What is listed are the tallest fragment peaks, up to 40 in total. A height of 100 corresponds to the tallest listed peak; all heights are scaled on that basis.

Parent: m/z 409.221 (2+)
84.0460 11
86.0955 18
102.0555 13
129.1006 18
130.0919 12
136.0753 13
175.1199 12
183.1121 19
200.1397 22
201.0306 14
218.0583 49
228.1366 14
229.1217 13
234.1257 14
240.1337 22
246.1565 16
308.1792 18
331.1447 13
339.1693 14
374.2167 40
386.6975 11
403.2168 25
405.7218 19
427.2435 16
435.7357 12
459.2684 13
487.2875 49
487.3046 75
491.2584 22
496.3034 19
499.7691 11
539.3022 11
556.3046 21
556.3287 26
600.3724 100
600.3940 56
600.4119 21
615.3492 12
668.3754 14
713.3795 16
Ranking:
* GC[+57.0215]LIQAR, very high
Mods: carbamidomethylation on C2 | Elemental formula: C33H60N12O10S | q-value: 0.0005 | From protein: C2 domain-containing protein 5 (C2CD5, Q86YS7) | Organism: Homo sapiens | Measured neutral mass: 816.427 Da | Order not fixed by the main ion series: G1-C2
Identified fragments:
  175.1199 y1
  246.1565 y2
  374.2167 y3
  487.3046 y4
  218.0583 b2
  331.1447 b3
  84.0460 imm Q-NH3
  86.0955 imm L/I

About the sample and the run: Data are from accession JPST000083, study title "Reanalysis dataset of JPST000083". The sample originates from Homo sapiens. Sample conditions: strain: 414C2 induced pluripotent stem cell line; material: cells. The enzyme used for digestion was trypsin. Analysis was carried out on TripleTOF 5600.